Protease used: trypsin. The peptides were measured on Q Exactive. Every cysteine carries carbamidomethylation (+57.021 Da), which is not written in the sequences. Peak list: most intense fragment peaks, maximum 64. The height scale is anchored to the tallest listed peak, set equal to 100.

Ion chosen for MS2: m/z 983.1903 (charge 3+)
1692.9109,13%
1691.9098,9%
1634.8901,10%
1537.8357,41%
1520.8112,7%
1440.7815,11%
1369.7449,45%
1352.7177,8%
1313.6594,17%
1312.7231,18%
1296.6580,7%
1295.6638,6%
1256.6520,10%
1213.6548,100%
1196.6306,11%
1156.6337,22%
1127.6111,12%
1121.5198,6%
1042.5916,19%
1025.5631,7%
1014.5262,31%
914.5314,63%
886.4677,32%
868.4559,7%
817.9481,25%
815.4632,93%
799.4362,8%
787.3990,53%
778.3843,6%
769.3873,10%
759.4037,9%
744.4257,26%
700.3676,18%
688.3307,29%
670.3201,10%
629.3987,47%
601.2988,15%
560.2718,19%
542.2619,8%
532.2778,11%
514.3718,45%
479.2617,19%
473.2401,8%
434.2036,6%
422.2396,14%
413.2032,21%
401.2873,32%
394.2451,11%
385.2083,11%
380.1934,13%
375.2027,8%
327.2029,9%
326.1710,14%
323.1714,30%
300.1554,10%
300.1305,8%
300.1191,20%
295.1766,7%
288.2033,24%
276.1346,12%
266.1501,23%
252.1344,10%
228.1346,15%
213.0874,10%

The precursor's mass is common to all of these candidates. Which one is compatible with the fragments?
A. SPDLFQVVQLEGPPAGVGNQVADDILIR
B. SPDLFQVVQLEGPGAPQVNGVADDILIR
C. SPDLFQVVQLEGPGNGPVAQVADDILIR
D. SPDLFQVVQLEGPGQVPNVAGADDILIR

The peptide is SPDLFQVVQLEGPPAGVGNQVADDILIR (A). Counting the matched b and y ions gives 26 for A, 22 for B, 22 for C and 22 for D.

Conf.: secure
Peak identities:
* 1213.6548 = y11
* 815.4632 = y7
* 914.5314 = y8
* 787.3990 = b7
* 629.3987 = y5
* 1369.7449 = y13
* 514.3718 = y4
* 1537.8357 = y15
* 886.4677 = b8
* 401.2873 = y3
* 1014.5262 = b9
* 323.1714 = internal-GPPA
* 688.3307 = b6
* 744.4257 = y6
* 817.9481 = y16^2
* 288.2033 = y2
* 266.1501 = internal-PPA
* 1156.6337 = y10
* 413.2032 = b4
* 300.1191 = b3
* 560.2718 = b5
* 479.2617 = internal-PPAGVG
* 1042.5916 = y9
* 700.3676 = internal-PDLFQV
* 1312.7231 = y12
* 228.1346 = internal-QV
* 601.2988 = internal-PDLFQ
* 326.1710 = internal-PDL
* 422.2396 = internal-PPAGV
* 1692.9109 = y17 M+1
* 276.1346 = internal-FQ
* 1127.6111 = b10
* 1440.7815 = y14
* 385.2083 = a4
* 532.2778 = a5
* 1196.6306 = y11-17
* 769.3873 = b7-18
* 670.3201 = b6-18
* 1256.6520 = b11
* 252.1344 = internal-GPP
* 300.1554 = internal-LEG
* 213.0874 = internal-PD
* 1634.8901 = y16
* 327.2029 = internal-QVV
* 759.4037 = a7
* 1691.9098 = y17
* 300.1305 = internal-GNQ
* 473.2401 = internal-PDLF
* 542.2619 = b5-18
* 375.2027 = internal-FQV
* 1352.7177 = y13-17
* 1296.6580 = b12-17
* 868.4559 = b8-18
* 1520.8112 = y15-17
* 1025.5631 = y9-17
* 1295.6638 = b12-18